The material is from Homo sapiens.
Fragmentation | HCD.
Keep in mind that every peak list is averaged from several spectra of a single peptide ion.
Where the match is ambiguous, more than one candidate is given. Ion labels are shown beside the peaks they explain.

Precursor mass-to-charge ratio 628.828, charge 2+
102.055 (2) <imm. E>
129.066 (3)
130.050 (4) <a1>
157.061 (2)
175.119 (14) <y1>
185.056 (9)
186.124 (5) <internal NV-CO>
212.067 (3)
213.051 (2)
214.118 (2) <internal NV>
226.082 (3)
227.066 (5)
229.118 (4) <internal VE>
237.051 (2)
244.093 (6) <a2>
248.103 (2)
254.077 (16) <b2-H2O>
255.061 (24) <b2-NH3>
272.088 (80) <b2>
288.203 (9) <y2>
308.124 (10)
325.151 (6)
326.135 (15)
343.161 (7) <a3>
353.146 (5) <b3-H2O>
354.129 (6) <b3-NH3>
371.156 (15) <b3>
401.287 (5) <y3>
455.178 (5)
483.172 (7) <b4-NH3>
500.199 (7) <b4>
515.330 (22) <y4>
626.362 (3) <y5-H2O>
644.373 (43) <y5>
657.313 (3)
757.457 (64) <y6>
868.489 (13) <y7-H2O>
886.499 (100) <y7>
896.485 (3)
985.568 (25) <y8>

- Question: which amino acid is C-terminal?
  It is arginine (R).

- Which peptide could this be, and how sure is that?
  [Acetyl]-DNVELENLIR 99%